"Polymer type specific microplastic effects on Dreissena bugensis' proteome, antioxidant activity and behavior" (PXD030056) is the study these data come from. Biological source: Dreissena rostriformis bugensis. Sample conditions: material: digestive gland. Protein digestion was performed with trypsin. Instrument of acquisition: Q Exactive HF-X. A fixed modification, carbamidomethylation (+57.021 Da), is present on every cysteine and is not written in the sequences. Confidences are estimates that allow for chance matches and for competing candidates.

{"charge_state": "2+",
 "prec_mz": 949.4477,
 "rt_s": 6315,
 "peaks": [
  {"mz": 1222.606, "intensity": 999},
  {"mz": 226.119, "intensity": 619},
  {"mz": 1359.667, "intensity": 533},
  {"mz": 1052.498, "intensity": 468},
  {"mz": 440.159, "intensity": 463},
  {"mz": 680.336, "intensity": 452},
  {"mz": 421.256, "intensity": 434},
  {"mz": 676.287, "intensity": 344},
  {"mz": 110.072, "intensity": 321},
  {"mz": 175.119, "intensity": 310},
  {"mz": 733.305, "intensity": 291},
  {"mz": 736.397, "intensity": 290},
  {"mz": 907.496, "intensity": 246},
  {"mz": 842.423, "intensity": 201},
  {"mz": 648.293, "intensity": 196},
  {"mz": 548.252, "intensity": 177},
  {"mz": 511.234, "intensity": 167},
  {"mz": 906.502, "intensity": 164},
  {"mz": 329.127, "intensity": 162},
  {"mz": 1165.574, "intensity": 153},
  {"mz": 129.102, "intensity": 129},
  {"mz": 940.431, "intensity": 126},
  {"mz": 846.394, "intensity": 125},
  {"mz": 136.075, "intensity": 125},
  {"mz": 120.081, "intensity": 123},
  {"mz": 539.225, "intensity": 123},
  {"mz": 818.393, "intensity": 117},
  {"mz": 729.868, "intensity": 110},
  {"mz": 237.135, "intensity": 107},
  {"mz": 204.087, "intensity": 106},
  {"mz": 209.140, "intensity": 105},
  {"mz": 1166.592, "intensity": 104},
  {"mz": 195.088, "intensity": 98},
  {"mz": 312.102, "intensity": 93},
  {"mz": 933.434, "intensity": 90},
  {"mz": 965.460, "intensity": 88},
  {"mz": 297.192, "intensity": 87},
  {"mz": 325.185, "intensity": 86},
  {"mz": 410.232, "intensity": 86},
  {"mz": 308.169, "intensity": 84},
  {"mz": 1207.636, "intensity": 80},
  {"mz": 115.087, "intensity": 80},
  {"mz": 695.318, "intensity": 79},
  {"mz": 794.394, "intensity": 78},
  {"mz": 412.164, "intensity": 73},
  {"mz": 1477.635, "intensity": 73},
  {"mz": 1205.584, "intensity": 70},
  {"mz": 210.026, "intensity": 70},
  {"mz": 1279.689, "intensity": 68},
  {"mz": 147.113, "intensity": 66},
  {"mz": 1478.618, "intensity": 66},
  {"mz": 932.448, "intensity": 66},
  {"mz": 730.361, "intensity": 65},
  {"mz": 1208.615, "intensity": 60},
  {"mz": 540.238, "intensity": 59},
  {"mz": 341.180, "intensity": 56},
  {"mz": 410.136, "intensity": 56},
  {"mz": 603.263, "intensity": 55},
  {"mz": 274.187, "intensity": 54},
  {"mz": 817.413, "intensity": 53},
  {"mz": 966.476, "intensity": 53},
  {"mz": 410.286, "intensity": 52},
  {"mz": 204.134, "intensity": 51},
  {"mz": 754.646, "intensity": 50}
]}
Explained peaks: 175.119 y1 | 274.187 y2 | 421.256 y3 | 736.397 y6 | 965.460 y8 | 1052.498 y9 | 1165.574 y10 | 1222.606 y11 | 1359.667 y12 | 680.336 y12^2 | 729.868 y13^2 | 329.127 b3 | 440.159 b4 | 539.225 b5 | 676.287 b6 | 733.305 b7 | 846.394 b8 | 1477.635 b14 | 1205.584 y11-NH3 | 412.164 a4 | 511.234 a5 | 648.293 a6 | 818.393 a8 | 940.431 p-H2O^2 | 195.088 int HG | 209.140 int VH-CO | 237.135 int VH | 308.169 int HGI | 110.072 H immonium | 120.081 F immonium
Best match: CAPQ(-nh3)VHGISNDTVDFVR (tentative)
Measured neutral mass: 1896.881 Da